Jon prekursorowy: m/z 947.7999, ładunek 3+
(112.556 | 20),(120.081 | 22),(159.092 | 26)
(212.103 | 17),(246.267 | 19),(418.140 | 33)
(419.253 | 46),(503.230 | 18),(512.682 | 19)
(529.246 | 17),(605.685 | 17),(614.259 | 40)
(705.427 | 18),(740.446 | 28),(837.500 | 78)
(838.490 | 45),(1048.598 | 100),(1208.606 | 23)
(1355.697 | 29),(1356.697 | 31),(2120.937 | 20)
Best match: ALWN[Deamidated]SSVPVC[Carbamidomethyl]EQIFC[Carbamidomethyl]PNPPAILNGR via the M+1 peak 45%; alternatively ALWNSSVPVC[Carbamidomethyl]EQ[Deamidated]IFC[Carbamidomethyl]PNPPAILNGR via the M+1 peak 10%
Precursor neutral mass: 2840.378 Da (M+1 peak)
What each peak is for the leading candidate:
(112.556 | 20) <n/a>,(120.081 | 22) <imm F>,(159.092 | 26) <imm W>
(212.103 | 17) <internal PN>,(246.267 | 19) <n/a>,(418.140 | 33) <internal C[Carbamidomethyl]EQ>
(419.253 | 46) <y8++>,(503.230 | 18) <n/a>,(512.682 | 19) <n/a>
(529.246 | 17) <n/a>,(605.685 | 17) <n/a>,(614.259 | 40) <n/a>
(705.427 | 18) <n/a>,(740.446 | 28) <y7>,(837.500 | 78) <y8>
(838.490 | 45) <n/a>,(1048.598 | 100) <y10>,(1208.606 | 23) <n/a>
(1355.697 | 29) <y12>,(1356.697 | 31) <y12 isotope>,(2120.937 | 20) <n/a>

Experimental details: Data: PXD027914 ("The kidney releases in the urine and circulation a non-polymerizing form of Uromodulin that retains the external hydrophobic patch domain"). The sample comes from Homo sapiens. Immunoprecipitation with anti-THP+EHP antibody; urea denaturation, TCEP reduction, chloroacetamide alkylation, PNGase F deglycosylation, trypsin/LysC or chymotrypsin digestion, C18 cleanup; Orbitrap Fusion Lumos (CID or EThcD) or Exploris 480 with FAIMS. Sample details: material: urine; method: Orbitrap Exploris 480, FAIMS 3 compensation voltages, 180 min gradient. The peptides result from digestion with trypsin. Fragmentation: HCD.